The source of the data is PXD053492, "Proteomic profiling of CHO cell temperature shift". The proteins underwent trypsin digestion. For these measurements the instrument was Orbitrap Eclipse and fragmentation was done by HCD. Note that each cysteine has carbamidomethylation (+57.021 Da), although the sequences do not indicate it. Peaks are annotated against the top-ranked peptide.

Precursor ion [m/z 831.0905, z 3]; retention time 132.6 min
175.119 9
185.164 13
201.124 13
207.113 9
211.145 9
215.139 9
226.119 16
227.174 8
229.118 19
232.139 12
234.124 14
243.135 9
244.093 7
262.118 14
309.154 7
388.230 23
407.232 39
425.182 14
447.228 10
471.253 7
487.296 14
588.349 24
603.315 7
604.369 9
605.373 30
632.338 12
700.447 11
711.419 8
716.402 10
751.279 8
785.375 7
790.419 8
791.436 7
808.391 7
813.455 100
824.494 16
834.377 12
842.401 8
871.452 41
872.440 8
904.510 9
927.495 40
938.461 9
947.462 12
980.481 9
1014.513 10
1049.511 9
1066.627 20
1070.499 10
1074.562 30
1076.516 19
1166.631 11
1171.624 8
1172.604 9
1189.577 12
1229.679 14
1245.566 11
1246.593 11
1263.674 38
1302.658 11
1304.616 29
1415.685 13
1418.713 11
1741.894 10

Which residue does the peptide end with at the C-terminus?
Arginine (R)

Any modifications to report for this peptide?
Nope.

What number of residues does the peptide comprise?
Residue count: 23.

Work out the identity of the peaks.
175.12 (y(1)), 232.14 (y(2)), 388.23 (y(4)), 487.30 (y(5)), 588.35 (y(6)), 716.40 (y(7)), 813.46 (y(8)), 407.23 (y(8)^2+), 927.50 (y(9)), 1074.56 (y(10)), 1302.66 (y(12)), 834.38 (b(8)), 947.46 (b(9)), 1076.52 (b(10)), 1189.58 (b(11)), 1304.62 (b(12)), 207.11 (a(2)), 201.12 (int TV), 215.14 (int LE-CO), 226.12 (int PQ), 229.12 (int ID), 234.12 (int NF-CO), 243.14 (int LE), 262.12 (int NF)

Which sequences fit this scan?
  AYGPPSNFLEIDIFNPQTVGVGR, probability 0.99

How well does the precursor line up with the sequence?
The mass error is -1.9 ppm, as the calculated m/z is 831.0921.